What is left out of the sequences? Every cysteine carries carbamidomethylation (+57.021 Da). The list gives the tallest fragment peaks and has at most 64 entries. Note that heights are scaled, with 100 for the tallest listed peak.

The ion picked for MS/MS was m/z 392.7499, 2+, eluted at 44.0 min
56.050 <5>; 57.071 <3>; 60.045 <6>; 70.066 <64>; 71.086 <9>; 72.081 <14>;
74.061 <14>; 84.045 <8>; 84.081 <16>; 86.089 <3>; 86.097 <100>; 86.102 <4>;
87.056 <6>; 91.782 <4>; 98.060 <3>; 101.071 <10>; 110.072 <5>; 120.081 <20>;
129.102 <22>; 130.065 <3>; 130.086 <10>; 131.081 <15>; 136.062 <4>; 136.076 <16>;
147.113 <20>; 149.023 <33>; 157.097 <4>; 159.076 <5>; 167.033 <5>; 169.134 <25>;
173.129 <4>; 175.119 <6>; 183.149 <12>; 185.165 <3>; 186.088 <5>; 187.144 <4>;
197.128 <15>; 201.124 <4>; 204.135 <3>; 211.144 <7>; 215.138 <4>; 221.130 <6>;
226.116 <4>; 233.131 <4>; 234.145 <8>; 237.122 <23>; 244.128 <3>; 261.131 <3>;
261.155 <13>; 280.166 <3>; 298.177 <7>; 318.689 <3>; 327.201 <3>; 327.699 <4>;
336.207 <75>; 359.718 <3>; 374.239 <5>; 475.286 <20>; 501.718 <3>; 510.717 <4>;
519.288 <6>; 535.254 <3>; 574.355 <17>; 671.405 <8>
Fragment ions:
70.066 → Imm-P
72.081 → Imm-V
74.061 → Imm-T
84.081 → Imm-K-NH3
86.097 → Imm-L/I
87.056 → Imm-N
129.102 → y1-H2O
130.086 → y1-NH3
147.113 → y1
169.134 → internal PV-CO
173.129 → internal VT-CO
183.149 → a2
187.144 → internal TI-CO
197.128 → internal PV
201.124 → internal VT
211.144 → b2
215.138 → internal TI
244.128 → y2-NH3
261.155 → y2
280.166 → internal PVT-H2O
298.177 → internal PVT
327.201 → y6-H2O(2+)
336.207 → y6(2+)
374.239 → y3
475.286 → y4
574.355 → y5
671.405 → y6
Suggested sequence: LPVTINK - 0.99
Modified residues: none
Formula: C36H65N9O10
Calculated monoisotopic mass: 783.4854 Da
Precursor error: -0.2 ppm
Source protein: AP-2 complex subunit alpha-1 (Ap2a1, P17426)
Protein positions: 857-863
Measured neutral mass: 783.485 Da
Order not fixed by the main ion series: none

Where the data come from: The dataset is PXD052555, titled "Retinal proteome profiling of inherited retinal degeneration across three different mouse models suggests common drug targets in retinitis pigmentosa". Species of origin: Mus musculus. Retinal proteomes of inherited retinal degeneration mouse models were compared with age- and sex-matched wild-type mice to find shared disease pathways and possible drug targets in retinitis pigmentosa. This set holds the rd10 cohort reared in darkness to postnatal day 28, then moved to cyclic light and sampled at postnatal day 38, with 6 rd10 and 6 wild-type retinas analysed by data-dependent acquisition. Sample details: material: retina; genotype: Pde6b rd10 homozygous; health: retinitis pigmentosa model; time: postnatal day 38; setting: dark rearing to postnatal day 28, then cyclic light rearing for 9 days; sex: female. Digestion enzyme: trypsin. Note that the data were acquired on Q Exactive with HCD fragmentation.